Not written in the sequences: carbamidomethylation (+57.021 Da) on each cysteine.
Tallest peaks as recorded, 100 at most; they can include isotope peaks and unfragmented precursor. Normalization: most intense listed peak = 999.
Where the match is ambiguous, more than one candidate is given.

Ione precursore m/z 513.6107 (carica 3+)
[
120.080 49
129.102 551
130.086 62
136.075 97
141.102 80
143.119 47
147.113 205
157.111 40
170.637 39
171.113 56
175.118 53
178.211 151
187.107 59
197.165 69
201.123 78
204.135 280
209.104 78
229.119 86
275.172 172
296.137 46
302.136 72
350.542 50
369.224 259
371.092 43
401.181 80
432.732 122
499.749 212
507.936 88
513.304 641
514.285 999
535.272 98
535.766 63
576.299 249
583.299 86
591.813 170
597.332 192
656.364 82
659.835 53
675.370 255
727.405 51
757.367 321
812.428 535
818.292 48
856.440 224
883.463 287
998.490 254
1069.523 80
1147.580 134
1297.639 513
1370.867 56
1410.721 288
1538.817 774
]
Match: KLDLAN[Deamidated]AHVDSVAGK
Certainty: near certain
Next best: none close
Mods: deamidation on N6
Calculated mass: 1537.8100 Da
Explained intensity: 63%
Bond coverage: 13 of 14
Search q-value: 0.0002
Protein match: Protein 4.1 homolog isoform X1 (LOC113494423, A0A7E5VJS5)
Protein positions: 1571-1585
Species: Trichoplusia ni
Precursor neutral mass: 1537.810 Da
Stretches of unproven order: D10-S11
Peak annotations:
- 1538.817: p
- 129.102: y1-H2O
- 812.428: y8
- 1297.639: y13
- 1410.721: y14
- 883.463: y9
- 204.135: y2
- 675.370: y7
- 998.490: y10
- 576.299: y6
- 499.749: y10++
- 147.113: y1
- 275.172: y3
- 591.813: y12++
- 1147.580: b11-H2O
- 432.732: b8++
- 535.272: y11++
- 507.936: p-NH3+++
- 229.119: internal-LD
- 583.299: b11++
- 656.364: b6
- 1069.523: y11
- 209.104: internal-AH
- 201.123: internal-LD-CO
- 302.136: internal-VDS
- 130.086: y1-NH3
- 187.107: y2-NH3
- 171.113: internal-VA
- 659.835: b13-NH3++
- 727.405: b7
- 143.119: internal-VA-CO

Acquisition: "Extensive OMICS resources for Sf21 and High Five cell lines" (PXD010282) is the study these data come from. Species in the dataset: Spodoptera frugiperda and Trichoplusia ni. The sample: strain: High Five; material: cells; extract: tryptic peptides, high pH reversed-phase prefractionated; method: MaxQuant Andromeda peak list, HCD FTMS. Digestion was done with trypsin. Where isotope peaks gave a fragment's charge, it was converted to its singly charged m/z.